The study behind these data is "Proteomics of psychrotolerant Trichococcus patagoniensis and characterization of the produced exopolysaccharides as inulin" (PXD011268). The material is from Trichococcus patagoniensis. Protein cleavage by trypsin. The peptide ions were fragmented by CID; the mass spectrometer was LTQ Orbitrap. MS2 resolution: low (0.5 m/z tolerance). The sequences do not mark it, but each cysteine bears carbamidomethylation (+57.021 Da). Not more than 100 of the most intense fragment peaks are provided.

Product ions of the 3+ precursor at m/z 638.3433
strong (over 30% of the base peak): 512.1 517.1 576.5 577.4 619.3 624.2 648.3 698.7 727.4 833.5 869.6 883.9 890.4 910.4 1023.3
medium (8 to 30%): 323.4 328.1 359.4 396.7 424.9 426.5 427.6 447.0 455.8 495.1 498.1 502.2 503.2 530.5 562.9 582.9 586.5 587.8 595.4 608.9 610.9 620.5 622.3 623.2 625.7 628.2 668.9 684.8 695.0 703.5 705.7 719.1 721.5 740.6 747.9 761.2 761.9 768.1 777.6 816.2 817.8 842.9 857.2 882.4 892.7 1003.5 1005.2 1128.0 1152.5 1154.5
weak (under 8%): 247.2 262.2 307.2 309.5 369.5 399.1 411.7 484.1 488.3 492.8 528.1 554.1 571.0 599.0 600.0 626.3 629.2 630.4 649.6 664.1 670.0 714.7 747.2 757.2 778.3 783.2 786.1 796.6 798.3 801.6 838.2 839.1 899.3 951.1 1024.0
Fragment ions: 359.4 y3 +VLK, 517.1 y5 +GT, 648.3 y6 +M, 761.2 y7 +L, 890.4 y8 +E, 1003.5 y9 +I, 502.2 y9++, 857.2 y15++, 399.1 b7++, 910.4 b8 +I, 455.8 b8++, 1023.3 b9 +I, 512.1 b9++, 1152.5 b10 +E, 576.5 b10++, 698.7 b12++ +LM, 727.4 b13++ +G, 883.9 b16++ +TVL
Call: KAEHTDDIIELMGTVLK, 99%
Mods: none
Theoretical neutral mass: 1911.9976 Da
Error: +5.5 ppm
Intensity explained: 42%
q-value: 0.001
Protein: DhaL domain-containing protein (C8U37_12628, A0A2T5IAE7)
Protein positions: 147-163